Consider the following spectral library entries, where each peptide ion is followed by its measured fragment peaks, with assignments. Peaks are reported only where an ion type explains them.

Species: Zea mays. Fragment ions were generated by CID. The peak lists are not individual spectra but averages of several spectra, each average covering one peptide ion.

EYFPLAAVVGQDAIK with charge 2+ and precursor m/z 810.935
265.113  20 (a2)
282.175  13 (internal-PLA)
293.106  38 (b2)
353.211  14 (internal-PLAA)
440.174  23 (b3)
452.278  6 (internal-PLAAV)
519.219  7 (b4-H2O)
537.226  10 (b4)
551.349  10 (internal-PLAAVV)
591.338  100 (y12++)
622.312  7 (a5)
631.332  54 (y6)
650.312  9 (b5)
664.873  71 (y13++)
703.342  12 (b6-H2O)
721.347  19 (b6)
730.397  57 (y7)
774.369  11 (b7-H2O)
792.380  22 (b7)
829.466  55 (y8)
900.503  70 (y9)
971.539  49 (y10)
1084.620  14 (y11)
1181.675  49 (y12)
How sure: secure

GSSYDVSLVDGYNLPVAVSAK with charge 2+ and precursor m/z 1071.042
305.176  46 (y3)
404.243  19 (y4)
475.278  31 (y5)
492.165  14 (b5-H2O)
510.174  24 (b5)
581.252  23 (a6)
591.232  28 (b6-H2O)
609.242  61 (b6)
671.398  100 (y7)
678.261  18 (b7-H2O)
696.272  30 (b7)
784.484  24 (y8)
791.346  45 (b8-H2O)
809.357  48 (b8)
890.414  35 (b9-H2O)
898.523  37 (y9)
908.423  58 (b9)
1023.449  31 (b10)
1061.582  14 (y10)
1062.018  19 (p-H2O++)
1062.523  33 (p-NH3++)
1080.471  8 (b11)
1118.606  32 (y11)
1233.632  54 (y12)
1243.531  8 (b12)
1244.535  10 (b12 isotope)
1332.698  22 (y13)
1532.817  16 (y15)
How sure: secure

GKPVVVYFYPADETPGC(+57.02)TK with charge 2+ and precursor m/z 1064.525
296.193  40 (internal-PVV)
365.207  41 (b4-NH3)
382.246  49 (b4)
562.265  29 (y5)
580.375  47 (b6)
663.302  52 (y6)
743.434  56 (b7)
792.330  22 (y7)
890.489  75 (b8)
907.364  15 (y8)
971.966  39 (y17++)
1053.565  36 (b9)
1056.005  29 (p-NH3++)
1058.459  27 (y10-NH3)
1075.442  77 (y10)
1076.462  79 (y10 isotope)
1238.539  100 (y11)
1548.633  7 (y13)
How sure: secure